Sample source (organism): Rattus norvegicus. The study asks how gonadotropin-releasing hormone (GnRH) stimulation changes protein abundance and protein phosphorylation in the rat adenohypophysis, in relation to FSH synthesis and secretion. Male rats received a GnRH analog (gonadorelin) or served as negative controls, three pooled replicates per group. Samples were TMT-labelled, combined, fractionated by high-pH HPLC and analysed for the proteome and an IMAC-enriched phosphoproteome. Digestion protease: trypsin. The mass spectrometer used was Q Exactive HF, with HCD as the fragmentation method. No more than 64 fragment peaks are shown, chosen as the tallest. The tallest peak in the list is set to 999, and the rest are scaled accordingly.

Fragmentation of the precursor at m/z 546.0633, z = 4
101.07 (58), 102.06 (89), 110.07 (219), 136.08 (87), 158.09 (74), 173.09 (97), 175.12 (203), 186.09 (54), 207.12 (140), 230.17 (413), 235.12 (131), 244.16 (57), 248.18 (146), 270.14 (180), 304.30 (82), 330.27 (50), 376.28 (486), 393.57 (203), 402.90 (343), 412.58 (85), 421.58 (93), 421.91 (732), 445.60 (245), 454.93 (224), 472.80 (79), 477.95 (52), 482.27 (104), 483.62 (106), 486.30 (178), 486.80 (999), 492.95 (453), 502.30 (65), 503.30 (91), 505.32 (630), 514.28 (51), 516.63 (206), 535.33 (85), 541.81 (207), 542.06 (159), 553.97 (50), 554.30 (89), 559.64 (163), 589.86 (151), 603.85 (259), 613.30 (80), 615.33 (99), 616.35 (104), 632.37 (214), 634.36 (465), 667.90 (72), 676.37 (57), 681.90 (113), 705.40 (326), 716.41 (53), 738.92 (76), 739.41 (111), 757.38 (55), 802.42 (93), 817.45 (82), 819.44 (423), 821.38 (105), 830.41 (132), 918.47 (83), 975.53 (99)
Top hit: (tmt)-AGQEK(tmt)PHGVNAEEK(tmt) - very strong
Calculated mass: 2180.2158 Da | Share of listed intensity explained: 73% | Backbone bonds with an ion: 11 of 13 | Protein: Spen family transcriptional repressor (Spen, F1M816) | Residues: 1254-1267 | Species: Rattus norvegicus
Explained peaks:
mz,ion
376.28,y1 +K(tmt)
505.32,y2 +E
634.36,y3 +E
705.40,y4 +A
819.44,y5 +N
975.53,y7 +GV
486.30,b3 +(tmt)-AGQ
615.33,b4 +E
486.80,b5++ +K(tmt)
535.33,b6++ +P
603.85,b7++ +H
402.90,b7+++
632.37,b8++ +G
421.91,b8+++
681.90,b9++ +V
454.93,b9+++
738.92,b10++ +N
492.95,b10+++
516.63,b11+++ +A
559.64,b12+++ +E
244.16,y2-H2O++
616.35,y3-H2O
802.42,y5-NH3
541.81,prec-NH3++++
158.09,int. GQ-CO
186.09,int. GQ
207.12,int. PH-CO
235.12,int. PH
101.07,imm(Q)
102.06,imm(E)
110.07,imm(H)
230.17,cleaved tag
542.06,prec-NH3++++ isotope